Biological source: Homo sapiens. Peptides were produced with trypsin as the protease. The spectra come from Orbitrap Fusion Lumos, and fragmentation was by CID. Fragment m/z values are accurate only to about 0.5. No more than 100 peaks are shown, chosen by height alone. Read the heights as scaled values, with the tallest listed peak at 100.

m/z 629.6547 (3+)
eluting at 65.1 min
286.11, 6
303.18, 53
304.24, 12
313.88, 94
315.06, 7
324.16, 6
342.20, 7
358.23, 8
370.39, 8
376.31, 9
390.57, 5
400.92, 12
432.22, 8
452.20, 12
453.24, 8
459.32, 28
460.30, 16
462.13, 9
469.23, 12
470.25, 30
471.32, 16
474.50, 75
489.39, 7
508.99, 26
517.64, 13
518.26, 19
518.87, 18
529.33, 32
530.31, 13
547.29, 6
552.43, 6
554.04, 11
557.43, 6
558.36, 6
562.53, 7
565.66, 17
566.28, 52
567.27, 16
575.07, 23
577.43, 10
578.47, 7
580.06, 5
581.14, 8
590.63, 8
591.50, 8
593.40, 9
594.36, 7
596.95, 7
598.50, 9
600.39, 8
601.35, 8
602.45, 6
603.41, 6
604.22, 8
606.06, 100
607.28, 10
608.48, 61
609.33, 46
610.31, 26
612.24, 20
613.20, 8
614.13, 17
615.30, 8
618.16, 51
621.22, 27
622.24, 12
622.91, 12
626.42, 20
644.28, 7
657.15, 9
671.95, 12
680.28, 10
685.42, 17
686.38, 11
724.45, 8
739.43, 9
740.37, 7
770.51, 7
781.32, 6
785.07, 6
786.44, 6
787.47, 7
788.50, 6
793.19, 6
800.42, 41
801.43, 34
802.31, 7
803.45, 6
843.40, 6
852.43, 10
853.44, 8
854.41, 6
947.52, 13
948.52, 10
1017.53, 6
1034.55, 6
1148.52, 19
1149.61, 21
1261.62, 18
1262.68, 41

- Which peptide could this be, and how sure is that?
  {"[+229.1629]-GATPEDFSNLPPEQR": 0.99}

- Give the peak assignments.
  313.88 (y_5++), 474.50 (b_7++), 303.18 (y_2+), 800.42 (b_6+), 529.33 (y_4+), 459.32 (b_3+), 508.99 (b_8-H2O++), 575.07 (b_9++), 626.42 (y_5+), 1148.52 (b_9+), 1261.62 (b_10+), 685.42 (b_5+), 947.52 (b_7+), 530.31 (y_4+ isotope), 948.52 (b_7+ isotope), 739.43 (y_6+), 358.23 (b_2+), 370.39 (y_6++), 432.22 (y_3+), 1034.55 (b_8+)